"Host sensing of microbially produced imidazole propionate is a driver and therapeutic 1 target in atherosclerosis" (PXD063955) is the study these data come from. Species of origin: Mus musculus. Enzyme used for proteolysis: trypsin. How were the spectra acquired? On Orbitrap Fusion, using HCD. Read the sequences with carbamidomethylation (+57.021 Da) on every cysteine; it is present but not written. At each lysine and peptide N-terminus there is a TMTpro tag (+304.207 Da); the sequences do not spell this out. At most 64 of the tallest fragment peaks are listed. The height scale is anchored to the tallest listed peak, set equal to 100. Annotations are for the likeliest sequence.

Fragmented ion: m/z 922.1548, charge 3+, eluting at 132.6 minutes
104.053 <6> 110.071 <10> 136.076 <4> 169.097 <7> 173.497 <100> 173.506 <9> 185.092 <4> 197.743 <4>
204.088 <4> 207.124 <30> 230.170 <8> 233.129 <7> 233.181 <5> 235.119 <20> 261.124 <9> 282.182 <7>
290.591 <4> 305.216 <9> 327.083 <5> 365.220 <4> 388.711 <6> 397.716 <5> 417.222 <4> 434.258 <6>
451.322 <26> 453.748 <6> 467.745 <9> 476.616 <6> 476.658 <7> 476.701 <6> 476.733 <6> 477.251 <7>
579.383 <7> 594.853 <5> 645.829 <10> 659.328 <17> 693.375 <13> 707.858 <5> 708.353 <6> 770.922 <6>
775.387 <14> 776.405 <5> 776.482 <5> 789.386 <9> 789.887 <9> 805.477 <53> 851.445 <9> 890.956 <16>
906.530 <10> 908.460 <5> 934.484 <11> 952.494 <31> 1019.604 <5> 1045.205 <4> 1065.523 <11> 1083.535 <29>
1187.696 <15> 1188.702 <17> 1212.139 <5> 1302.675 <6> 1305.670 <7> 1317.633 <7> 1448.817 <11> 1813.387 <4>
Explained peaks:
451.322 → y1 +K
579.383 → y2 +Q
805.477 → y4 +PE
906.530 → y5 +T
1019.604 → y6 +L
1187.696 → y8 +PA
434.258 → b1 +E
693.375 → b4 +STA
851.445 → b6 +TG
952.494 → b7 +T
1083.535 → b8 +M
659.328 → b10 2+ +PH
707.858 → b11 2+ +P
789.386 → b12 2+ +Y
776.405 → b5-H2O
934.484 → b7-H2O
1065.523 → b8-H2O
169.097 → internal PA
207.124 → internal PH-CO
233.129 → internal PY-CO
235.119 → internal PH
261.124 → internal PY
282.182 → internal PAL
104.053 → immonium M
110.071 → immonium H
136.076 → immonium Y
305.216 → cleaved tag
789.887 → b12 2+ M+1
1188.702 → y8 M+1
Possible sequences:
1. ESTATGTMPHPYPALTPEQK, 99%
PTMs: only the fixed ones; Chemical formula: C110[13C]14H196N26[15N]4O38S; Monoisotopic mass: 2763.4399 Da; Bonds covered: 13 of 19; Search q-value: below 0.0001; Species: Mus musculus